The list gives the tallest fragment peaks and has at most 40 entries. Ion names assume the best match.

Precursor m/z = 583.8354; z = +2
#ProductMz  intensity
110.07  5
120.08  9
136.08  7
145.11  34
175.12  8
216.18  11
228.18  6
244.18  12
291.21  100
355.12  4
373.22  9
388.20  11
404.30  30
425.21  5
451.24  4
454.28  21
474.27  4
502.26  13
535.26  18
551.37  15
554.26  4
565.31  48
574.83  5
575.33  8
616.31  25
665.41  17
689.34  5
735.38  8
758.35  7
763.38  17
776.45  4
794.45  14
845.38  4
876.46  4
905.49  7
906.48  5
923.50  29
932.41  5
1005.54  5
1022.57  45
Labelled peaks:
* 291.21 = y1 +K[+144.1021]
* 404.30 = y2 +L
* 551.37 = y3 +F
* 665.41 = y4 +N
* 794.45 = y5 +E
* 923.50 = y6 +E
* 244.18 = b1 +[+144.1021]-V
* 373.22 = b2 +E
* 502.26 = b3 +E
* 616.31 = b4 +N
* 763.38 = b5 +F
* 876.46 = b6 +L
* 776.45 = y5-H2O
* 905.49 = y6-H2O
* 216.18 = a1
* 474.27 = a3
* 735.38 = a5
* 574.83 = precursor-H2O(2+)
* 575.33 = precursor-NH3(2+)
* 120.08 = imm(F)
* 145.11 = tag ion
Ranked matches: {"[+144.1021]-VEENFLK[+144.1021]": "99%"}
PTMs: an iTRAQ 4-plex tag on the N-terminus and an iTRAQ 4-plex tag on K7; Molecular formula: C48[13C]6H87N11[15N]2O15; Monoisotopic mass: 1165.6587 Da; Species: Mus musculus

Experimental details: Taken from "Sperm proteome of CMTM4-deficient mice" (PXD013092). The sample originates from Mus musculus. Sample details: material: sperm; itraq mix: Cmtm4 knockout and wild type. Protease used: trypsin. Data were collected on Q Exactive.